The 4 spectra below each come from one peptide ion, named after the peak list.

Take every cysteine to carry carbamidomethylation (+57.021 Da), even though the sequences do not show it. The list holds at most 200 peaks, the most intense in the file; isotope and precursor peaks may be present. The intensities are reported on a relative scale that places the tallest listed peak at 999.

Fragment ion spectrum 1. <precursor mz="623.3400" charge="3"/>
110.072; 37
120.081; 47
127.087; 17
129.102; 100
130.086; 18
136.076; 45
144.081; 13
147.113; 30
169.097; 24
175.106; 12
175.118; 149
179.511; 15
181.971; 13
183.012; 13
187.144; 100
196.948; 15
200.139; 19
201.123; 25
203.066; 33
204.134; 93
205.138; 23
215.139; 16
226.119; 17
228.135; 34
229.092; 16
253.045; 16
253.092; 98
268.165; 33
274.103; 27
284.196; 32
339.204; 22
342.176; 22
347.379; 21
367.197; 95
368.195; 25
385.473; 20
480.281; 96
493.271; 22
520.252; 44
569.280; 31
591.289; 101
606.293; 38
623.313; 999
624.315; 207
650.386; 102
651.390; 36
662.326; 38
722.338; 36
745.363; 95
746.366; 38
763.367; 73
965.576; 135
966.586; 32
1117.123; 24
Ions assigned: 147.113 -> y1, 204.134 -> y2, 367.197 -> y3, 480.281 -> y4, 650.386 -> y6, 253.092 -> b2, 520.252 -> b5, 591.289 -> b6, 662.326 -> b7, 763.367 -> b8, 129.102 -> y1-H2O, 130.086 -> y1-NH3, 745.363 -> b8-H2O, 169.097 -> internal PA, 187.144 -> internal TL-CO, 200.139 -> internal LN-CO, 215.139 -> internal TL, 228.135 -> internal LN, 229.092 -> internal NN, 268.165 -> internal PAV, 284.196 -> internal LAV, 339.204 -> internal PAVA, 342.176 -> internal LNN, 110.072 -> imm. H, 136.076 -> imm. Y, 205.138 -> y2 isotope, 651.390 -> y6 isotope, 746.366 -> b8-H2O isotope
Candidate sequences:
1) DHPAVAATLNNLAVLYGK picked at isotope +1 | probable
Intensity explained: 42% | Measured neutral mass: 1866.998 Da (M+1 peak)

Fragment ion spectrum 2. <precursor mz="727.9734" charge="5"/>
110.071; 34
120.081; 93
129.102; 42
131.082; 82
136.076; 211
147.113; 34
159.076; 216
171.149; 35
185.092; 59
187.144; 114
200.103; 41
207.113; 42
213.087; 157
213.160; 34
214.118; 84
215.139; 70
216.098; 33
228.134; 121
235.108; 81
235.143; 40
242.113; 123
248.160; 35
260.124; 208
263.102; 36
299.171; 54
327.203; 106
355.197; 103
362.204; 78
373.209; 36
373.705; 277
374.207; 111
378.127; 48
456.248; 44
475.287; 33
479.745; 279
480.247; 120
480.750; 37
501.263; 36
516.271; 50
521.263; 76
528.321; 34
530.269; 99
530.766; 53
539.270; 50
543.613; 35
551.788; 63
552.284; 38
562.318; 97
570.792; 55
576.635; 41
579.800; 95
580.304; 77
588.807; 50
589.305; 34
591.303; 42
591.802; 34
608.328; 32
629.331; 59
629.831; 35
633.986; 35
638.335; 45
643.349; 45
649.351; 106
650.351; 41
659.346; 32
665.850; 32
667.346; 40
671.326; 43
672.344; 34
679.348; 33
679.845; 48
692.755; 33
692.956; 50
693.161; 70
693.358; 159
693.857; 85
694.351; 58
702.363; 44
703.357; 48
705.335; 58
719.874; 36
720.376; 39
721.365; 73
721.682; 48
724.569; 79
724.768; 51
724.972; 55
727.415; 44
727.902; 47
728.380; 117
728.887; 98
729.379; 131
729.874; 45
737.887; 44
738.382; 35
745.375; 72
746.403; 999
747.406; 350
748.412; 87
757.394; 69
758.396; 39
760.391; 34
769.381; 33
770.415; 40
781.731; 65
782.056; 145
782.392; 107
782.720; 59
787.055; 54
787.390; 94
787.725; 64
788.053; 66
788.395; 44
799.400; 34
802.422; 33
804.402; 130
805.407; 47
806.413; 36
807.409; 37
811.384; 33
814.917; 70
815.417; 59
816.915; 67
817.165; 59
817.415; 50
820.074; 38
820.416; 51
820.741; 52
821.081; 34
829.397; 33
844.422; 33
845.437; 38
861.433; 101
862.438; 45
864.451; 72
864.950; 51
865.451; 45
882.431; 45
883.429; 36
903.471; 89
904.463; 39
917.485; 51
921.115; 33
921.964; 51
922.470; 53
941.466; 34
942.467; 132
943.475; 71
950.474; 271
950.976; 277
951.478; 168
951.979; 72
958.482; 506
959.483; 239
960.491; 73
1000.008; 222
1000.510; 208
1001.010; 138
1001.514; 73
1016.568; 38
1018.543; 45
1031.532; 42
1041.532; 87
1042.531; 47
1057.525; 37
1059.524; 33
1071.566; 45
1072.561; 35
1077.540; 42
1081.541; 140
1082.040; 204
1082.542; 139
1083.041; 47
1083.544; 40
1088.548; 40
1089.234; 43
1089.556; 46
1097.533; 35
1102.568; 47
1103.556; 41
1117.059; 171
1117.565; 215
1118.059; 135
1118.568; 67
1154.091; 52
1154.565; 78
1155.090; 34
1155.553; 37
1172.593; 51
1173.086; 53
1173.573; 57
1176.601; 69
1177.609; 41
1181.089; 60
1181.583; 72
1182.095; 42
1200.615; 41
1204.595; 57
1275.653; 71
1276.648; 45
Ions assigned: 147.113 -> y1, 248.160 -> y2, 362.204 -> y3, 475.287 -> y4, 562.318 -> y5, 649.351 -> y6, 746.403 -> y7, 373.705 -> y7(2+), 861.433 -> y8, 958.482 -> y9, 479.745 -> y9(2+), 1071.566 -> y10, 1200.615 -> y11, 814.917 -> y14(2+), 543.613 -> y14(3+), 864.451 -> y15(2+), 576.635 -> y15(3+), 921.964 -> y16(2+), 950.474 -> y17(2+), 633.986 -> y17(3+), 1000.008 -> y18(2+), 1081.541 -> y19(2+), 721.365 -> y19(3+), 1117.059 -> y20(2+), 1181.089 -> y21(2+), 1088.548 -> y29(3+), 159.076 -> b2, 260.124 -> b3, 373.209 -> b4, 1077.540 -> b10, 539.270 -> b10(2+), 1176.601 -> b11, 588.807 -> b11(2+), 638.335 -> b12(2+), 702.363 -> b13(2+), 737.887 -> b14(2+), 1154.565 -> b21(2+), 129.102 -> y1-H2O, 242.113 -> b3-H2O, 355.197 -> b4-H2O, 456.248 -> b5-H2O, 1059.524 -> b10-H2O, 530.269 -> b10-H2O(2+), 579.800 -> b11-H2O(2+), 629.331 -> b12-H2O(2+), 693.358 -> b13-H2O(2+), 131.082 -> a2, 724.569 -> parent-NH3(5+), 185.092 -> internal PS, 187.144 -> internal TL-CO, 200.103 -> internal QA, 207.113 -> internal AY-CO, 213.087 -> internal PD, 215.139 -> internal TL, 216.098 -> internal TN, 228.134 -> internal VQ, 235.108 -> internal AY, 299.171 -> internal VQA, 327.203 -> internal VVQ, 110.071 -> imm. H, 136.076 -> imm. Y, 374.207 -> y7(2+) isotope, 480.247 -> y9(2+) isotope, 480.750 -> y9(2+) 2nd isotope, 530.766 -> b10-H2O(2+) isotope, 580.304 -> b11-H2O(2+) isotope, 589.305 -> b11(2+) isotope, 629.831 -> b12-H2O(2+) isotope, 650.351 -> y6 isotope, 693.857 -> b13-H2O(2+) isotope, 724.768 -> parent-NH3(5+) isotope, 724.972 -> parent-NH3(5+) 2nd isotope, 738.382 -> b14(2+) isotope, 747.406 -> y7 isotope, 748.412 -> y7 2nd isotope, 815.417 -> y14(2+) isotope, 862.438 -> y8 isotope, 864.950 -> y15(2+) isotope, 865.451 -> y15(2+) 2nd isotope, 922.470 -> y16(2+) isotope, 950.976 -> y17(2+) isotope, 951.478 -> y17(2+) 2nd isotope, 951.979 -> y17(2+) 3rd isotope, 959.483 -> y9 isotope, 960.491 -> y9 2nd isotope, 1000.510 -> y18(2+) isotope, 1001.010 -> y18(2+) 2nd isotope, 1001.514 -> y18(2+) 3rd isotope, 1072.561 -> y10 isotope, 1082.040 -> y19(2+) isotope, 1082.542 -> y19(2+) 2nd isotope, 1083.041 -> y19(2+) 3rd isotope, 1117.565 -> y20(2+) isotope, 1118.059 -> y20(2+) 2nd isotope, 1118.568 -> y20(2+) 3rd isotope, 1177.609 -> b11 isotope, 1181.583 -> y21(2+) isotope, 1182.095 -> y21(2+) 2nd isotope
Candidate sequences:
1) TGTLTTNRMTVVQAYVGDVHYKEIPDPSSINTK | confident
Intensity explained: 66% | Protein: Plasma membrane calcium-transporting ATPase 2 (ATP2B2, Q01814) | Location: 501-533 | Species: Homo sapiens | Measured neutral mass: 3634.831 Da

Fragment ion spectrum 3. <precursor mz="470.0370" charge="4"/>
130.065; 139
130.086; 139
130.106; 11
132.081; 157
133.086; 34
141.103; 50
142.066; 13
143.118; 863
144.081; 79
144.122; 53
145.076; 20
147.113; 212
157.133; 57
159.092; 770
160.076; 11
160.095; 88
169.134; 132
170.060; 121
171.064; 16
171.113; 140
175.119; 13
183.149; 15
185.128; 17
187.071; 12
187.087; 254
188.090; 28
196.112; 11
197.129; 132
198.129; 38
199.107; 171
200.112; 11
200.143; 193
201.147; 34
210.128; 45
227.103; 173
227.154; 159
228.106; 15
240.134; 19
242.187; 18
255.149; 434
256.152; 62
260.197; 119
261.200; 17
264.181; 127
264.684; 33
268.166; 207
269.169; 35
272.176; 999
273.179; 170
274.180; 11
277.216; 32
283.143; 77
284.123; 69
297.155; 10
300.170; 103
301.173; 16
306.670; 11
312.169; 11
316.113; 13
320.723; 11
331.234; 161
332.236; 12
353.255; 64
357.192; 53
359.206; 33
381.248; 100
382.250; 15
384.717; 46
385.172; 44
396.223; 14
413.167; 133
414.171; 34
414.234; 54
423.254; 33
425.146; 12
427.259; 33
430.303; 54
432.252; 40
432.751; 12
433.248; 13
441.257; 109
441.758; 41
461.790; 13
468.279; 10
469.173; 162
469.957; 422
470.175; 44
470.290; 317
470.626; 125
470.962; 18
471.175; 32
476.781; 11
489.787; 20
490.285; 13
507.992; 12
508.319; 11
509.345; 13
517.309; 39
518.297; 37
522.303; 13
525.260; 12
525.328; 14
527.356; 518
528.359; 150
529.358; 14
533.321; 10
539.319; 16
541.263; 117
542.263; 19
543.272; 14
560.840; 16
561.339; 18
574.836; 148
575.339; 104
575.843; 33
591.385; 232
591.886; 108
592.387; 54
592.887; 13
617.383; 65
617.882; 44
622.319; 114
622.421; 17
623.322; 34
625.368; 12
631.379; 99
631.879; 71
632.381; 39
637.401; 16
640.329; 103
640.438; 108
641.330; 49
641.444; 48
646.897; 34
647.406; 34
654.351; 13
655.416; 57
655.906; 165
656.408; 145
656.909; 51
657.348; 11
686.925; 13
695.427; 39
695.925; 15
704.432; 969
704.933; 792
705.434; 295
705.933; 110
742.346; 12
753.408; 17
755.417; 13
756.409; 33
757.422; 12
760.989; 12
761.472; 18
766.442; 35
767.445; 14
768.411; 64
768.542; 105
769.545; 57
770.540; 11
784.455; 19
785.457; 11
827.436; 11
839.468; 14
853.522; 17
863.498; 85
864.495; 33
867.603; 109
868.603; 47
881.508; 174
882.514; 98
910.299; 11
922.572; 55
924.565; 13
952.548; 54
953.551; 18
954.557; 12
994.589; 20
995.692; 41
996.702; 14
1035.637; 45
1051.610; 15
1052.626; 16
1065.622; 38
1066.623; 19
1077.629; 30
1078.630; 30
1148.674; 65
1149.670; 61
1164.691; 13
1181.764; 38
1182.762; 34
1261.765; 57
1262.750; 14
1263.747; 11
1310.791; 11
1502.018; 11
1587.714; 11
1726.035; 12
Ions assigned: 147.113 -> y1, 260.197 -> y2, 331.234 -> y3, 430.303 -> y4, 527.356 -> y5, 264.181 -> y5(2+), 640.438 -> y6, 320.723 -> y6(2+), 768.542 -> y7, 867.603 -> y8, 995.692 -> y9, 1181.764 -> y11, 591.385 -> y11(2+), 655.906 -> y12(2+), 704.432 -> y13(2+), 171.113 -> b2, 357.192 -> b3, 130.086 -> y1-NH3, 242.187 -> y2-H2O, 646.897 -> y12-H2O(2+), 695.427 -> y13-H2O(2+), 143.118 -> a2, 157.133 -> internal AI-CO, 169.134 -> internal PV-CO, 185.128 -> internal AI, 187.071 -> internal EG, 197.129 -> internal PV, 199.107 -> internal PE-CO, 227.103 -> internal PE, 268.166 -> internal PVA, 272.176 -> internal LW-CO, 284.123 -> internal PEG, 300.170 -> internal LW, 316.113 -> internal EGE, 381.248 -> internal IPVA, 413.167 -> internal PEGE, 414.234 -> internal GEKV, 541.263 -> internal PEGEK, 640.329 -> internal PEGEKV, 159.092 -> imm. W, 144.122 -> a2 isotope, 160.095 -> imm. W isotope, 200.112 -> internal PE-CO isotope, 228.106 -> internal PE isotope, 261.200 -> y2 isotope, 264.684 -> y5(2+) isotope, 269.169 -> internal PVA isotope, 273.179 -> internal LW-CO isotope, 274.180 -> internal LW-CO 2nd isotope, 301.173 -> internal LW isotope, 332.236 -> y3 isotope, 382.250 -> internal IPVA isotope, 414.171 -> internal PEGE isotope, 528.359 -> y5 isotope, 529.358 -> y5 2nd isotope, 542.263 -> internal PEGEK isotope, 591.886 -> y11(2+) isotope, 592.387 -> y11(2+) 2nd isotope, 592.887 -> y11(2+) 3rd isotope, 641.330 -> internal PEGEKV isotope, 641.444 -> y6 isotope, 656.408 -> y12(2+) isotope, 656.909 -> y12(2+) 2nd isotope, 695.925 -> y13-H2O(2+) isotope, 704.933 -> y13(2+) isotope, 705.434 -> y13(2+) 2nd isotope, 705.933 -> y13(2+) 3rd isotope, 769.545 -> y7 isotope, 868.603 -> y8 isotope, 996.702 -> y9 isotope, 1182.762 -> y11 isotope
Candidate sequences:
1) GLWIPEGEKVKIPVAIK | confident
Intensity explained: 62% | Protein: Epidermal growth factor receptor (EGFR, P00533) | Location: 729-745 | Species: Homo sapiens | Measured neutral mass: 1876.119 Da

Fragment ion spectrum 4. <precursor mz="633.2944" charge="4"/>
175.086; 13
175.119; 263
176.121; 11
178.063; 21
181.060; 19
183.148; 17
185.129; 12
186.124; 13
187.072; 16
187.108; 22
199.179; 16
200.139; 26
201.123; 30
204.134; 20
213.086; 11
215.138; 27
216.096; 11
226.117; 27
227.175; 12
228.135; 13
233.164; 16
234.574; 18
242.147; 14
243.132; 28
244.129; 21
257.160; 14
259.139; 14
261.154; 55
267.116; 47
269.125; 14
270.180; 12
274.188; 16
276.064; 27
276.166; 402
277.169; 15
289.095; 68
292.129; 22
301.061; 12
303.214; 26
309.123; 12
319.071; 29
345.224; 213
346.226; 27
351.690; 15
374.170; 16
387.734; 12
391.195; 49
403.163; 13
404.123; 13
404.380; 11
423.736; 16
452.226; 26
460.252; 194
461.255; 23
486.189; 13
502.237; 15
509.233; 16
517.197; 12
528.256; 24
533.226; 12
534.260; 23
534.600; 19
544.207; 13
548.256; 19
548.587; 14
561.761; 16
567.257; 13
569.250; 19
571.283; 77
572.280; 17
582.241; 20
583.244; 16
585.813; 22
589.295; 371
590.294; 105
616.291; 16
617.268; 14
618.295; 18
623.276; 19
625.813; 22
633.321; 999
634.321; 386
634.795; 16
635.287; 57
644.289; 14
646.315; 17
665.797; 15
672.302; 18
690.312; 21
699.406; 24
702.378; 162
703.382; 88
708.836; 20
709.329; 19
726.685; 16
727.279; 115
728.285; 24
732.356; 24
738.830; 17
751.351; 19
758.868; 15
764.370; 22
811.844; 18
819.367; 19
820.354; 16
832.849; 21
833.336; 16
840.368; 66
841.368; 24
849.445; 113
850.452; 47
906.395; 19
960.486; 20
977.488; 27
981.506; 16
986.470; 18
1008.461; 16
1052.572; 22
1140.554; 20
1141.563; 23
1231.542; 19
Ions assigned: 175.119 -> y1, 274.188 -> y2, 345.224 -> y3, 460.252 -> y4, 589.295 -> y5, 702.378 -> y6, 351.690 -> y6(2+), 849.445 -> y7, 319.071 -> b2, 257.160 -> y2-NH3, 571.283 -> y5-H2O, 960.486 -> y8-NH3, 625.813 -> y10-H2O(2+), 301.061 -> b2-H2O, 727.279 -> b6-H2O, 832.849 -> b13-NH3(2+), 187.072 -> internal DA, 200.139 -> internal LN-CO, 215.138 -> internal LE-CO, 228.135 -> internal LN, 243.132 -> internal LE, 244.129 -> internal KD, 289.095 -> internal CQ, 292.129 -> internal QY, 452.226 -> internal AHKD, 567.257 -> internal QYQF, 176.121 -> y1 isotope, 346.226 -> y3 isotope, 461.255 -> y4 isotope, 590.294 -> y5 isotope, 703.382 -> y6 isotope, 728.285 -> b6-H2O isotope, 850.452 -> y7 isotope
Candidate sequences:
1) [+43.0058]-DCQLNAHKDHQYQFLEDAVR | confident
Intensity explained: 39% | Protein: Transcription intermediary factor 1-beta (TRIM28, Q13263) | Location: 231-250 | Species: Homo sapiens | Measured neutral mass: 2529.148 Da

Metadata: Source organism: Homo sapiens. The digest was prepared with trypsin. MS2 fragmentation method: HCD.